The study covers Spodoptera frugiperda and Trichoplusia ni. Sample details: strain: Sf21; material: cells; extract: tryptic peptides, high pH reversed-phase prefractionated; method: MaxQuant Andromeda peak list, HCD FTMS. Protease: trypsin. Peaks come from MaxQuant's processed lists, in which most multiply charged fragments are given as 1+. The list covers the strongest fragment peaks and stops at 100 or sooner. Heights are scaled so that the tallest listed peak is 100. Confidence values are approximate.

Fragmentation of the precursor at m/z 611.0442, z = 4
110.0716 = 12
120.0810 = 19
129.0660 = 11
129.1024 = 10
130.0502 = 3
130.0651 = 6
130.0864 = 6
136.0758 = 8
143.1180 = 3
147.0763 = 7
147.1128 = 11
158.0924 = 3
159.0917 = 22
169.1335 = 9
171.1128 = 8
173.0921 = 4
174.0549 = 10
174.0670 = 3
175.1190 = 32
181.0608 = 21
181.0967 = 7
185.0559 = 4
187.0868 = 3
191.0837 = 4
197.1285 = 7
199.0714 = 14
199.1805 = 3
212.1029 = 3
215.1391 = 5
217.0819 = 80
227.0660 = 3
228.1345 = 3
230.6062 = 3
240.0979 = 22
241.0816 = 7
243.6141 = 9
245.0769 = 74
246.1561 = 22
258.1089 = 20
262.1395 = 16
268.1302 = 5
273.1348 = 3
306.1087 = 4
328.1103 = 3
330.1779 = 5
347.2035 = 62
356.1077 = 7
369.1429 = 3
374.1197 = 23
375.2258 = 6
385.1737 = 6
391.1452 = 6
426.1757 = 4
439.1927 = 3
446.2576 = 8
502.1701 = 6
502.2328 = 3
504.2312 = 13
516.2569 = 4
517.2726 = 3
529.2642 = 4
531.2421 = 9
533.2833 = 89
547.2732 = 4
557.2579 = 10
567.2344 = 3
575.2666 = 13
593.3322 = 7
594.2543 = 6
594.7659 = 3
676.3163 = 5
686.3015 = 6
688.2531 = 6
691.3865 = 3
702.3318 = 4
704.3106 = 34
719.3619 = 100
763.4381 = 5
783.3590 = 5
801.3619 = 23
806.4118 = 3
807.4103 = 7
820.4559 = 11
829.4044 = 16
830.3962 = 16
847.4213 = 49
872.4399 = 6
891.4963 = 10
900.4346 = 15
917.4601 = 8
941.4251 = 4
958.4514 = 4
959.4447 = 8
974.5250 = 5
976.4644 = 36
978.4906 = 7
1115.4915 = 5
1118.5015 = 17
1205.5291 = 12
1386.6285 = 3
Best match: HQHTAEPVW[Dioxidation]SPTM[Oxidation]AGGLFAIDK
ID confidence: 90%
PTMs: dioxidation on W9 and oxidation on M13; Chemical formula: C108H161N29O34S; Theoretical neutral mass: 2440.1481 Da; Intensity explained: 27%; Bonds covered: 16 of 21; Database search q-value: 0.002; Residues the ladder does not order: H1-T4, P11-T12, G16-L17
Identified fragments: 110.0716 immonium H, 120.0810 immonium F, 129.1024 y1-H2O, 130.0864 y1-NH3, 147.1128 y1, 159.0917 immonium W, 228.1345 int. GGL, 243.6141 b4-H2O++, 262.1395 y2, 375.2258 y3, 385.1737 b3-H2O, 439.1927 int. HTAE, 446.2576 y4, 502.2328 int. PVW[Dioxidation]S, 504.2312 b4, 547.2732 a5, 557.2579 b5-H2O, 575.2666 b5, 593.3322 y5, 594.2543 b10-H2O++, 594.7659 b10-NH3++, 676.3163 a6, 686.3015 b6-H2O, 702.3318 b12++, 704.3106 b6, 763.4381 y7, 783.3590 b7-H2O, 801.3619 b7, 820.4559 y8, 872.4399 a8, 891.4963 y9, 900.4346 b8, 974.5250 y10-CH4SO, 1118.5015 b9, 1205.5291 b10, 1386.6285 b12-NH3